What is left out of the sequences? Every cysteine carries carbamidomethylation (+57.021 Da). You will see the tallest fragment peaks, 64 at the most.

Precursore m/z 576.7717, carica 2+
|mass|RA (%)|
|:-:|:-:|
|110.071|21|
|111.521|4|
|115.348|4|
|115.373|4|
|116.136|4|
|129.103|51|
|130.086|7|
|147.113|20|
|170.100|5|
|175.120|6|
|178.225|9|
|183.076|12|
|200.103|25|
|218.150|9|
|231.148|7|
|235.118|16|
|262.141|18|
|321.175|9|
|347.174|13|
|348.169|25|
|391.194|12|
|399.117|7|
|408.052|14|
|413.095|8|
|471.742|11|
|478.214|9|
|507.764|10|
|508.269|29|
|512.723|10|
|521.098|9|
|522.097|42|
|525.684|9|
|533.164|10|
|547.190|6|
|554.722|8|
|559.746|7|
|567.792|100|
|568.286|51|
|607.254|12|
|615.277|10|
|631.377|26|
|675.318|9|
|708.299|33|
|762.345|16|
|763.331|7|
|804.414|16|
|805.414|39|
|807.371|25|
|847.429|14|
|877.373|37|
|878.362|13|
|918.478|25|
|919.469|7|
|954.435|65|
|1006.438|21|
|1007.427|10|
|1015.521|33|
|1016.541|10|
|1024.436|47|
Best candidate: KFDFHSEDK
P(correct): 0.99
Formula: C52H73N13O17 | Monoisotopic mass: 1151.5247 Da | Error: +3.6 ppm | Explained intensity: 27% | Bond coverage: 8 of 8 | Measured neutral mass: 1151.529 Da | Residues the ladder does not order: none
Marked peaks: 110.071 H immonium | 129.103 y1-18 | 130.086 y1-17 | 147.113 y1 | 262.141 y2 | 391.194 b3 | 478.214 y4 | 512.723 y8^2+ | 615.277 y5 | 675.318 b5 | 762.345 b6 | 877.373 y7 | 1006.438 b8 | 1007.427 y8-17 | 1024.436 y8
Apparently also in the isolation window: AQFVTCGQDK (2+), giving 200.103 b2 | 347.174 b3 | 607.254 y5 | 708.299 y6 | 807.371 y7 | 954.435 y8

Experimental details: Peptides were generated by digestion with trypsin. Fragment spectra were generated by HCD and measured on Orbitrap Fusion Lumos.